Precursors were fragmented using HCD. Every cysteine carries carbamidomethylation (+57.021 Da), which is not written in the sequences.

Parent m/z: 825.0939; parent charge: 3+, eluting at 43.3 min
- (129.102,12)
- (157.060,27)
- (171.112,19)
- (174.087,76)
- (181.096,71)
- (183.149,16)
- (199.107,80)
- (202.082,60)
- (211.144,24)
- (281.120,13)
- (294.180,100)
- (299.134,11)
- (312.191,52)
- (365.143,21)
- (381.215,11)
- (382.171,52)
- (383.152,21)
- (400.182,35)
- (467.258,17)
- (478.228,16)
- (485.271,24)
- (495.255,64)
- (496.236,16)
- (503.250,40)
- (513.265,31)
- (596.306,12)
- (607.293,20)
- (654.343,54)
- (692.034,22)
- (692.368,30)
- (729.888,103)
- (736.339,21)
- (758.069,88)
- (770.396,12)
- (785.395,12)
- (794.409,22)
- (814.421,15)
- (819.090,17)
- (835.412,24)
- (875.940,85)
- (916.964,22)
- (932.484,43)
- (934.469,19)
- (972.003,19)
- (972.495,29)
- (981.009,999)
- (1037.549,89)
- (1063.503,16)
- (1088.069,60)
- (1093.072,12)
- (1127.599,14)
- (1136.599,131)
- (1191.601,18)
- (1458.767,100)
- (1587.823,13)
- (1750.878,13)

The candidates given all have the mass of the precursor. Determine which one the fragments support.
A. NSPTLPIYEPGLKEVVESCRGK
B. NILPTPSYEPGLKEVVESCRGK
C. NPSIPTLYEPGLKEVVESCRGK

NSPTLPIYEPGLKEVVESCRGK, option A.

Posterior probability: 0.99
Labelled peaks: 981.01 y17++; 1136.60 y20++; 729.89 y13++; 294.18 PTL-H2O internal; 1458.77 y13; 1037.55 y18++; 758.07 y20+++; 875.94 y15++; 199.11 PT internal; 174.09 a2; 181.10 PT-H2O internal; 495.26 b5-H2O; 202.08 b2; 1088.07 y19++; 312.19 PTL internal; 382.17 b4-H2O; 932.48 y16++; 503.25 PIYE internal; 400.18 b4; 513.27 b5; 972.50 y17-NH3++; 211.14 LP internal; 835.41 y7; 485.27 a5; 794.41 y14++; 383.15 b4-NH3; 736.34 y6; 607.29 y5; 171.11 GL internal; 972.00 y17-H2O++; 934.47 y8; 1191.60 y10; 819.09 parent-H2O+++; 1063.50 y9; 496.24 b5-NH3; 183.15 LP-CO internal; 1127.60 y20-H2O++; 1750.88 y15; 1587.82 y14; 281.12 b3-H2O; 785.40 y14-H2O++; 596.31 y10++; 770.40 b14++; 129.10 y1-H2O; 299.13 b3